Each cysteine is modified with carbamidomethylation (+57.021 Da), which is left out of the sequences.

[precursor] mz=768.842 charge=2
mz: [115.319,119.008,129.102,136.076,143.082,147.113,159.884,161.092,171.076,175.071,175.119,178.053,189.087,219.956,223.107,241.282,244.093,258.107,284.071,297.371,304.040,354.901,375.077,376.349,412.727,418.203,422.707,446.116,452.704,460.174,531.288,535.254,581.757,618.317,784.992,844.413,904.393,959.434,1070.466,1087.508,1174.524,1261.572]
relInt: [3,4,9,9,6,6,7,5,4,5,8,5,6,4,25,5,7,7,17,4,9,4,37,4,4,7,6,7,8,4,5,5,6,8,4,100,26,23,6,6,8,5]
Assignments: y1 (175.119), y3 (418.203), y4 (531.288), y5 (618.317), y7 (844.413), y7++ (422.707), y8 (959.434), y9 (1087.508), y10 (1174.524), y11 (1261.572), b2 (189.087), y9-NH3 (1070.466), y9-H2O++ (535.254), b2-H2O (171.076), b3-H2O (258.107), a2 (161.092), internal SS (175.071), internal QD (244.093)
Plausible peptides:
* TSSSSQDPESLQDR, probability 0.99
Elemental formula: C59H97N19O29; Calculated monoisotopic mass: 1535.6700 Da; Intensity explained: 51%; Bonds covered: 10 of 13; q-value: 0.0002; Taxon: Homo sapiens

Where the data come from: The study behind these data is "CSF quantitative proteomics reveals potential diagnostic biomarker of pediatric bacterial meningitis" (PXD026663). Biological source: Homo sapiens. The proteins had been digested by trypsin. Spectra were acquired on Q Exactive. The peak lists were processed by MaxQuant, which moves fragments of known charge to their 1+ m/z.